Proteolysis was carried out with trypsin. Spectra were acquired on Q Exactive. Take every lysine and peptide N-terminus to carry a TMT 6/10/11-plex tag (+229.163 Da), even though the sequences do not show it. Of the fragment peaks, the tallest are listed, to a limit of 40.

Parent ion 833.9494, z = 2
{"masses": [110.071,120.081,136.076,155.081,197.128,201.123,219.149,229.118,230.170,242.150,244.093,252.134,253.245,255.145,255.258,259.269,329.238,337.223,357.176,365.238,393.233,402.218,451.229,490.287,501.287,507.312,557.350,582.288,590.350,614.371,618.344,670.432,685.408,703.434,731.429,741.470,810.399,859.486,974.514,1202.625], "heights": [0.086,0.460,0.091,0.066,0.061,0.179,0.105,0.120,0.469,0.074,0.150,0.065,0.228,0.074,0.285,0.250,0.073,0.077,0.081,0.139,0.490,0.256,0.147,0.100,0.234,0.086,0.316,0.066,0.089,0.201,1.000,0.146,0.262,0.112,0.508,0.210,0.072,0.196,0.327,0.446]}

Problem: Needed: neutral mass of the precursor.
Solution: 1665.884 Da, from (m/z − 1.00728) × 2.

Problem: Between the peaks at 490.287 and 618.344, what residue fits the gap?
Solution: The spacing comes out at 128.057. That corresponds to glutamine (Q), residue mass 128.059.

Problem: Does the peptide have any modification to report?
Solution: None to report.

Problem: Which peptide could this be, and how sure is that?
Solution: YPQLQDLDLFVS
Confidence in the match: 0.99

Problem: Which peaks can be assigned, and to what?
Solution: 393.23 (b1); 490.29 (b2); 618.34 (b3); 731.43 (b4); 859.49 (b5); 974.51 (b6); 1202.63 (b8); 365.24 (a1); 590.35 (a3); 703.43 (a4); 201.12 (int DL-CO); 229.12 (int DL); 242.15 (int QL); 244.09 (int QD); 357.18 (int LQD); 582.29 (int PQLQD); 120.08 (imm. F); 136.08 (imm. Y); 230.17 (tag ion)

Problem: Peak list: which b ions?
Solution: b1, b2, b3, b4, b5, b6 and b8.